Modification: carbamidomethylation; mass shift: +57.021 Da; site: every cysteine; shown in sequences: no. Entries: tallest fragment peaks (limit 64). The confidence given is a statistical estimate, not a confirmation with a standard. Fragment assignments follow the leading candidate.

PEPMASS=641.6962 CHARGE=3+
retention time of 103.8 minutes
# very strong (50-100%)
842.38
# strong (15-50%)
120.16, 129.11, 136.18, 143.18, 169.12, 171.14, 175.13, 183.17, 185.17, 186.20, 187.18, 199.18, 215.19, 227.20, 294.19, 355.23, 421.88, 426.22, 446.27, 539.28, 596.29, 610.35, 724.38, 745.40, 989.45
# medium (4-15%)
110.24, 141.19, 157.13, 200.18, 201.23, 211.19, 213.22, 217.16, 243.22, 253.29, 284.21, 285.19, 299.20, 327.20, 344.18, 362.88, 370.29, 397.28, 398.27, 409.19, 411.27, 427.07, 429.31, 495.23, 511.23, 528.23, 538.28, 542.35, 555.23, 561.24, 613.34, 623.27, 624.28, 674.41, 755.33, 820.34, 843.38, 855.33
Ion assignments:
175.13 → y1 +R
446.27 → y4 +SAL
561.24 → y5 +D
674.41 → y6 +L
745.40 → y7 +A
842.38 → y8 +P
421.88 → y8++
989.45 → y9 +F
495.23 → y9++
227.20 → b2 +(ac)-LA
355.23 → b3 +Q
426.22 → b4 +A
539.28 → b5 +L
610.35 → b6 +A
724.38 → b7 +N
157.13 → y1-H2O
409.19 → b4-NH3
199.18 → a2
327.20 → a3
120.16 → imm. F
427.07 → b4 13C
843.38 → y8 13C
Shortlist:
1. (ac)-LAQALANPLFPALDSALR (good)
Elemental formula: C88H143N23O25 | Monoisotopic mass: 1922.0625 Da | Explained intensity: 48% | Bond coverage: 13 of 17 | Stretches of unproven order: L1-A2, P8-L9, S15-L17

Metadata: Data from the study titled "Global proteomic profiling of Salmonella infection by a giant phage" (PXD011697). Taxonomy: Salmonella phage SPN3US. Sample conditions: material: cells; medium: M9CA medium with glucose. Digestion was done with trypsin. Acquisition was done on Orbitrap Fusion Lumos. Fragment tolerance: 0.5 m/z.